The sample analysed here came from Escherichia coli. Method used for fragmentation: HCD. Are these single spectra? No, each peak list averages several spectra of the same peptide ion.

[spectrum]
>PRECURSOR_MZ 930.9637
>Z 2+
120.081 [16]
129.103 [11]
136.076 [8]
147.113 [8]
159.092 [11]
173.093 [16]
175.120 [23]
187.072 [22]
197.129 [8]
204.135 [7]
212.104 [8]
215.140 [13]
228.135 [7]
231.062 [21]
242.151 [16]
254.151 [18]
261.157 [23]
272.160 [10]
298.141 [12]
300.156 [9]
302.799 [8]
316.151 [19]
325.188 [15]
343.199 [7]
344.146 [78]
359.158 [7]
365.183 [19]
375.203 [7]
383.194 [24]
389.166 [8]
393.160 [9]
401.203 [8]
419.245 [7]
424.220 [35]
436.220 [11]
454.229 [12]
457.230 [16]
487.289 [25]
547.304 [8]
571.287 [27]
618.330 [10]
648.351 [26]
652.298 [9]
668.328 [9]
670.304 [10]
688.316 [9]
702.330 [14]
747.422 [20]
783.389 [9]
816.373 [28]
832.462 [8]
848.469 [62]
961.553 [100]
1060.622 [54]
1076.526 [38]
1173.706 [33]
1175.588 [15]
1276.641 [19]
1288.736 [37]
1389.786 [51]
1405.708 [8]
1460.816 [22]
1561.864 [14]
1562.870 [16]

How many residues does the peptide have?
Its length is 16 residues.

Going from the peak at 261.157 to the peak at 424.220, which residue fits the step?
Gap of 163.063 observed, consistent with residue mass 163.063 for tyrosine (Y).

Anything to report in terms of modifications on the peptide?
No, there is none to report.

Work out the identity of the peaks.
120.08 → imm F
129.10 → y1-18
136.08 → imm Y
147.11 → y1
204.14 → y2
231.06 → b2
261.16 → y3
316.15 → a3
325.19 → int(LQT-18)
343.20 → int(LQT)
344.15 → b3
375.20 → int(FLN)
393.16 → int(NMF)
424.22 → y4
457.23 → b4
571.29 → y5
668.33 → b6-18
702.33 → y6
816.37 → y7
1076.53 → y9
1175.59 → y10
1276.64 → y11

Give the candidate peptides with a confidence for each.
DDILQTVFLNMFYGGK (99%)